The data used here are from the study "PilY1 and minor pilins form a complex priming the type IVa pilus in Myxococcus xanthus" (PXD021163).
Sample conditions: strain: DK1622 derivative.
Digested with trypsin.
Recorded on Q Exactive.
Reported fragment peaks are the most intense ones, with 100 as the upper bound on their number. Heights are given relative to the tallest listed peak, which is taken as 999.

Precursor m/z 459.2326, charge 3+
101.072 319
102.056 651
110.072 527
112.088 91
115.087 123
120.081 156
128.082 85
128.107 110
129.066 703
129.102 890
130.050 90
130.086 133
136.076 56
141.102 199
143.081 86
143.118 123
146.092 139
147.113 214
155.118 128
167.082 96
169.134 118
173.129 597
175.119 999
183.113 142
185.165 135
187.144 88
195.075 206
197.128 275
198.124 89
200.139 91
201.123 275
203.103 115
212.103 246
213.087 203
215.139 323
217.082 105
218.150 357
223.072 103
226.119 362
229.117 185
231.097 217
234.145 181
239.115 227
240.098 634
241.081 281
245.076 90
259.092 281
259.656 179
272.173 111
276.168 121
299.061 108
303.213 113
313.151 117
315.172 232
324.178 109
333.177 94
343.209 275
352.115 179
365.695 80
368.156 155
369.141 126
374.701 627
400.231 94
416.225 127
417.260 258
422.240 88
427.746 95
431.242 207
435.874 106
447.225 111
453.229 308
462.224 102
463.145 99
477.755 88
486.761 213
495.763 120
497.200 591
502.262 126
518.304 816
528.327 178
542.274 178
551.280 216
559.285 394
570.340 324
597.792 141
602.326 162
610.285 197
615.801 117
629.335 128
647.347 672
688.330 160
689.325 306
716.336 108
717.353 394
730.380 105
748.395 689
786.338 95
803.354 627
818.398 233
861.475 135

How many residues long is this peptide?
Residues: 11.

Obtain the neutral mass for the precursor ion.
With 1.00728 as the proton mass, (m/z − 1.00728) × 3 = 1374.676 Da.

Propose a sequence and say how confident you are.
QQEELTETNKR
Confidence in the match: 99%

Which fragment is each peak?
175.119 (y1), 303.213 (y2), 417.260 (y3), 518.304 (y4), 259.656 (y4^2), 647.347 (y5), 324.178 (y5^2), 748.395 (y6), 374.701 (y6^2), 861.475 (y7), 431.242 (y7^2), 495.763 (y8^2), 400.231 (y3-NH3), 629.335 (y5-H2O), 315.172 (y5-H2O^2), 730.380 (y6-H2O), 365.695 (y6-H2O^2), 422.240 (y7-H2O^2), 486.761 (y8-H2O^2), 551.280 (y9-H2O^2), 615.801 (y10-NH3^2), 239.115 (b2-H2O), 240.098 (b2-NH3), 368.156 (b3-H2O), 369.141 (b3-NH3), 497.200 (b4-H2O), 610.285 (b5-H2O), 101.072 (a1), 453.229 (precursor-H2O^3), 102.056 (imm(E)), 112.088 (imm(R-NH3))

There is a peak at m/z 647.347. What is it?
m/z 647.347 is assigned as y5, that is, the last 5 residues (ETNKR), charge 1+.

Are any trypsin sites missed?
1 missed: after K10.